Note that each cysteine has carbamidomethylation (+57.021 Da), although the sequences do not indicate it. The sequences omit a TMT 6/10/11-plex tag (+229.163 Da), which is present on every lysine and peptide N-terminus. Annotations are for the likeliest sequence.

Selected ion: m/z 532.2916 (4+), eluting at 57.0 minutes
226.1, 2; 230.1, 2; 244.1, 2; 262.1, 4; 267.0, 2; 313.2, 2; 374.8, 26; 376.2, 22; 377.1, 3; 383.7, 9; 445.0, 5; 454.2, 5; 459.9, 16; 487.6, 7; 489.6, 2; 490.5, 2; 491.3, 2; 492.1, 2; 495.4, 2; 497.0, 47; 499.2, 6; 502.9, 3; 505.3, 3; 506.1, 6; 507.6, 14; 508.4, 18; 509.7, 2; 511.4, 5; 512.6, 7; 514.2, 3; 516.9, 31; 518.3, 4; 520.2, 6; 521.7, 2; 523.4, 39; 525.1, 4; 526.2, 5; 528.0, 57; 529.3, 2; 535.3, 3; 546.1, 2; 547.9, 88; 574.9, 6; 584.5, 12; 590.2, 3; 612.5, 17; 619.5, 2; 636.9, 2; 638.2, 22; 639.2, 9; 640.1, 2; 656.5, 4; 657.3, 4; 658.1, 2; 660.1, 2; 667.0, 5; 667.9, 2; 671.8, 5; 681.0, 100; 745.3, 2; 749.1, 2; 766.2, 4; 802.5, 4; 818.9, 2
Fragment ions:
- 376.2: y1
- 383.7: y4^2
- 497.0: b10^3
- 507.6: y6-18^2
- 516.9: y6^2
- 523.4: y2
- 528.0: parent-18^4
- 547.9: b7^2
- 584.5: b12^3
- 612.5: b8^2
- 638.2: y3
- 639.2: y3+i
- 681.0: b9^2
- 802.5: b11^2
- 818.9: y11^2
Leading candidate: FLGLYRDEHQDFK, 99%
PTMs: only the fixed ones | Elemental formula: C93[13C]8H150N22[15N]2O26 | Calculated monoisotopic mass: 2125.1362 Da | Explained intensity: 69% | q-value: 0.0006 | From protein: Small ribosomal subunit protein mS33 (Mrps33, Q9D2R8) | Position in protein: 67-79

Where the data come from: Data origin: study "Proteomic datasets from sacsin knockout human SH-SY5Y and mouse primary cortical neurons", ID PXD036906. The material is from Mus musculus. Digested with trypsin. Fragmentation was done with CID. Fragment m/z values are accurate only to about 0.5.